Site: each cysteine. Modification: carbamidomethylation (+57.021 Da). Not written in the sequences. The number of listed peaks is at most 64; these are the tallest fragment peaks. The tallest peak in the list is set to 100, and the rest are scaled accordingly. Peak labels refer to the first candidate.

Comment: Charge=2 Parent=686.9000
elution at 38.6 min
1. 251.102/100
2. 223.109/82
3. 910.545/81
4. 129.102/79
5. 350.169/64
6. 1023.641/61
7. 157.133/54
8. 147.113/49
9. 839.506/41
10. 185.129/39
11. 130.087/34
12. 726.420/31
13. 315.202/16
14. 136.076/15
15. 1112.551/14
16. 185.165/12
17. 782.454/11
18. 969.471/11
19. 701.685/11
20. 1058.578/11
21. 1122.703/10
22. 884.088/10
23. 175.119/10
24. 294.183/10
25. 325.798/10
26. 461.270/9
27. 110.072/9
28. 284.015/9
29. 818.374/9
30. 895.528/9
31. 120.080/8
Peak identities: 129.102: y1-18, 130.087: y1-17, 136.076: imm(Y), 147.113: y1, 157.133: internal-LA-28, 185.129: internal-LA, 223.109: a2, 251.102: b2, 315.202: y3, 350.169: b3, 726.420: y7, 839.506: y8, 910.545: y9, 1023.641: y10, 1122.703: y11
Peptide call: SYVLALGRPTPAK, 99%
PTMs: none; Formula: C63H105N17O17; Error: -1.4 ppm; Matched intensity: 82%; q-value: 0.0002; Protein match: 2-(3-amino-3-carboxypropyl)histidine synthase subunit 2 (DPH2, Q9BQC3); Position in protein: 314-326; Precursor neutral mass: 1371.785 Da; Stretches of unproven order: S1-Y2, G7-T10, P11-A12

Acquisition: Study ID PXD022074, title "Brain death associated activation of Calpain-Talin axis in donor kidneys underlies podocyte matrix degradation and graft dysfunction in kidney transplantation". Organism(s): Homo sapiens. Recorded for this sample: run type: fraction series; material: kidney cortex biopsy, pooled; fraction: gel slice 13. The proteins underwent trypsin digestion. MS used: Q Exactive HF.